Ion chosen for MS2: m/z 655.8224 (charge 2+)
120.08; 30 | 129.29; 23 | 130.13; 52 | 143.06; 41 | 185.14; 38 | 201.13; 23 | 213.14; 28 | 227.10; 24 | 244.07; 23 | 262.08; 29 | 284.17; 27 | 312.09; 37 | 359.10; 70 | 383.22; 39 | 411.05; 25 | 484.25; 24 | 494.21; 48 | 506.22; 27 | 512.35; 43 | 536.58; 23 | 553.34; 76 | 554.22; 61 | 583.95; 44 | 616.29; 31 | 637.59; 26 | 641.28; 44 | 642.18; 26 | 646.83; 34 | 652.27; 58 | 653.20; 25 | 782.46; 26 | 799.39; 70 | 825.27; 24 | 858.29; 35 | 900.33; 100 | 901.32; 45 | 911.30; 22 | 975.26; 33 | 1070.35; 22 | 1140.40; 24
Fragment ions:
F immonium 120.08
y2-H2O 244.07
y2 262.08
a3 284.17
b3 312.09
y3 359.10
b4 411.05
a5 484.25
b5-H2O 494.21
b5 512.35
y5 553.34
b6-H2O 641.28
precursor-H2O²⁺ 646.83
y6 652.27
y6+i 653.20
y7 799.39
y8 900.33
y8+i 901.32
Best match: (pyro)-QAEVTFVGHPDK
Conf.: 99%
Alternative assignments: n/a
Mods: cyclisation to pyroglutamate on the N-terminus
Molecular formula: C59H87N15O19
Monoisotopic mass: 1309.6303 Da
Bond coverage: 7 of 11
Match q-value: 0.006

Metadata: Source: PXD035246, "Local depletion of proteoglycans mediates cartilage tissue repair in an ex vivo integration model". The sample was taken from Sus scrofa domesticus. Conditions of this sample: material: articular cartilage explant; medium: SILAC DMEM with 10% dialyzed FBS, heavy arginine and lysine. The peptides result from digestion with trypsin. Acquired on Orbitrap Fusion Lumos with HCD. Fragment tolerance: 0.5 m/z.